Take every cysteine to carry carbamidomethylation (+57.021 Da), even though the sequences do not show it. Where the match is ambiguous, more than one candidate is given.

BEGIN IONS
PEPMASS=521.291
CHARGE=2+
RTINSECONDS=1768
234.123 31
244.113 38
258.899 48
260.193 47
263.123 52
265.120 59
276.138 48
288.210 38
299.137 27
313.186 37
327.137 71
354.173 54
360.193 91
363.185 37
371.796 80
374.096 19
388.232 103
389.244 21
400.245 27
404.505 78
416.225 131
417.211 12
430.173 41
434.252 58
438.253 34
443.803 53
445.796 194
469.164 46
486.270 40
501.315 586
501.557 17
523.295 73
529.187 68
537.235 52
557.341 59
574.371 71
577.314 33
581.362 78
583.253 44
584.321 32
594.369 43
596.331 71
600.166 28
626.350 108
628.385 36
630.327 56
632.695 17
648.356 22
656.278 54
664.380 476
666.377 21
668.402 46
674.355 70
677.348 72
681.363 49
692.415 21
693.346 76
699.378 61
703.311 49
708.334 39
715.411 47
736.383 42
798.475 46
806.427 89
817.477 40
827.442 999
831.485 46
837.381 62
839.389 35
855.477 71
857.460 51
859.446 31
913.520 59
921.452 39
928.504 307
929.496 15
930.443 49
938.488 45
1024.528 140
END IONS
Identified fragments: {"int TY": 265.12, "int YY": 327.14, "b3-18": 360.19, "y3": 388.23, "y4": 501.32, "y5": 664.38, "y6": 827.44, "y7": 928.50}
Candidate: ITYYIVNR 99%
Modifications: none; Chemical formula: C49H76N12O13; Calculated monoisotopic mass: 1040.5655 Da; Matched intensity: 42%; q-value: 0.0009; Measured neutral mass: 1040.567 Da

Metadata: The specimen is from Flavobacterium johnsoniae. The sample was digested using trypsin. Data acquired on timsTOF Pro.